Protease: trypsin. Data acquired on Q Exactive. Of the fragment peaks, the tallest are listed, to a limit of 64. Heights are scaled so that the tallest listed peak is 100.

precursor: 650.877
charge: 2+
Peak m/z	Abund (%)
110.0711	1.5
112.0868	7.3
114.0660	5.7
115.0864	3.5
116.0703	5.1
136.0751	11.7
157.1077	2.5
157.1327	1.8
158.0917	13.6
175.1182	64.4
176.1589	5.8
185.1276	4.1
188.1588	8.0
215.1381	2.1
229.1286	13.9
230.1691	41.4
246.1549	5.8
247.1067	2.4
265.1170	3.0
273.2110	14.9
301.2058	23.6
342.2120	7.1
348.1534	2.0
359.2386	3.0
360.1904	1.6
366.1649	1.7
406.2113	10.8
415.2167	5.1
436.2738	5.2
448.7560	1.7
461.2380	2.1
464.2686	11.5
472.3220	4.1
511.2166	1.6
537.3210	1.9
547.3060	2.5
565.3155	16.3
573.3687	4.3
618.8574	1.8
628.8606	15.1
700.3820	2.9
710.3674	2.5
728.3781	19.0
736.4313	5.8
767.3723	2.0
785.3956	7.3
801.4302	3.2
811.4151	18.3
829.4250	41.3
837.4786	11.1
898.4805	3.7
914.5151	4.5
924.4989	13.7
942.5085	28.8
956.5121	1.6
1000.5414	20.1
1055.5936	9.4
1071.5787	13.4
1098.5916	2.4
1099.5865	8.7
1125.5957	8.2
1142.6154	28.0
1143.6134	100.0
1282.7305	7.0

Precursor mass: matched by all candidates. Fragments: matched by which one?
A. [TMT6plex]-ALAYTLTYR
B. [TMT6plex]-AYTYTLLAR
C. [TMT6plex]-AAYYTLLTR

B

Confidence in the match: 0.99
Fragment assignments:
112.0868 immonium R-NH3
136.0751 immonium Y
157.1077 y1-H2O
157.1327 internal-LA-CO
158.0917 y1-NH3
175.1182 y1
185.1276 internal-LA
215.1381 internal-TL
229.1286 y2-NH3
230.1691 intact tag
246.1549 y2
247.1067 internal-YT-H2O
265.1170 internal-YT
273.2110 a1
301.2058 b1
342.2120 y3-NH3
348.1534 internal-TYT-H2O
359.2386 y3
366.1649 internal-TYT
436.2738 a2
464.2686 b2
472.3220 y4
537.3210 a3
547.3060 b3-H2O
565.3155 b3
573.3687 y5
700.3820 a4
710.3674 b4-H2O
728.3781 b4
736.4313 y6
801.4302 a5
811.4151 b5-H2O
829.4250 b5
837.4786 y7
914.5151 a6
924.4989 b6-H2O
942.5085 b6
1000.5414 y8
1055.5936 b7